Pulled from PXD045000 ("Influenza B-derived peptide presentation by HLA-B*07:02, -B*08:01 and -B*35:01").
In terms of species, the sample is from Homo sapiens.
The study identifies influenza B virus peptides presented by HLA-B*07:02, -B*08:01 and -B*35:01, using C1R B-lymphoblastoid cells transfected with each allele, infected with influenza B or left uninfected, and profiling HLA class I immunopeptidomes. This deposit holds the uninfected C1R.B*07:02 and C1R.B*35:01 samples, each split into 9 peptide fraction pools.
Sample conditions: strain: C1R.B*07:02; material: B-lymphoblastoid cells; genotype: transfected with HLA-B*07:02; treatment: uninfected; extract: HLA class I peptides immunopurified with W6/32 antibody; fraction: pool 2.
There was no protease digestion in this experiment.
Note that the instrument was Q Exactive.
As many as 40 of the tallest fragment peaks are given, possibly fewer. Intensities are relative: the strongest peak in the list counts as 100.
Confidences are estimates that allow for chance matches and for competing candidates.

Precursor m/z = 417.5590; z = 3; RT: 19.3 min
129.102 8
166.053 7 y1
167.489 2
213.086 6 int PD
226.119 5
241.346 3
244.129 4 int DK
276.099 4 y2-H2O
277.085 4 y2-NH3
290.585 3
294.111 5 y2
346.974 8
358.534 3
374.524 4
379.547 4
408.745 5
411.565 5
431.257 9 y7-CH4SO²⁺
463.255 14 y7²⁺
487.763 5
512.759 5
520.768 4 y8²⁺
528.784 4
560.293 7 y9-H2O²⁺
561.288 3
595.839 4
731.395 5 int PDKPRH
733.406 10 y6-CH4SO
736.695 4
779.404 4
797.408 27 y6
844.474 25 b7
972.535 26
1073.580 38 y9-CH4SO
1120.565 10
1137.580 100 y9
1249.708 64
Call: IPDKPRHIQM[Oxidation]
ID confidence: 99%
Mods: oxidation on M10; Precursor mass error: -4.0 ppm; Share of listed intensity explained: 60%; Bonds covered: 7 of 9; Taxon: Homo sapiens; Order not shown by the fragments: P5-H7